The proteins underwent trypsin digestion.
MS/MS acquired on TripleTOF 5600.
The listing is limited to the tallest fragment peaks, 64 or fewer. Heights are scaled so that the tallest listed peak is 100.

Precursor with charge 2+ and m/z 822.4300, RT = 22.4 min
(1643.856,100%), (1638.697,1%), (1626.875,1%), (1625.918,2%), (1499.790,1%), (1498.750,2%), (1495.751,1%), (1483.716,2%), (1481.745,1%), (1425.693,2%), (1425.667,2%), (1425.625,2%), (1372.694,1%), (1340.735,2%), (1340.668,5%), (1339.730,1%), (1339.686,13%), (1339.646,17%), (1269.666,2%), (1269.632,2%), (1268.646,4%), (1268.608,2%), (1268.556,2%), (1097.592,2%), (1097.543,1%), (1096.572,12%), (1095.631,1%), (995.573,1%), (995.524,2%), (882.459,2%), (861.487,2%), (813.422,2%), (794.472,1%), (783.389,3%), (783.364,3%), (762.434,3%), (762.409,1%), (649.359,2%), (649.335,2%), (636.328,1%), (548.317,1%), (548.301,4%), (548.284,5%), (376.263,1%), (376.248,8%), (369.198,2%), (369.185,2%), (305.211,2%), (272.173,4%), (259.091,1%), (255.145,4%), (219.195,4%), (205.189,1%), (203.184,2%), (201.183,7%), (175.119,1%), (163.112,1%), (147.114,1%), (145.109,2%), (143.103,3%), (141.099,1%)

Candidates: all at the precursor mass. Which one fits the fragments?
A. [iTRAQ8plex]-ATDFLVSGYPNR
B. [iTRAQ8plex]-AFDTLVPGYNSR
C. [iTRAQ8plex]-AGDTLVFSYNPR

Chosen: C ([iTRAQ8plex]-AGDTLVFSYNPR). A count of matched b and y ions gives 3 for A, 3 for B and 13 for C.

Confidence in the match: 99%
What each peak is:
175.119 → y1
255.145 → y2-NH3
272.173 → y2
305.211 → cleaved tag
369.185 → y3-NH3
376.248 → b1
548.301 → b3
649.335 → b4
762.434 → b5
783.389 → y6
813.422 → precursor-H2O++
861.487 → b6
882.459 → y7
995.524 → y8
1096.572 → y9
1268.646 → y11
1372.694 → b10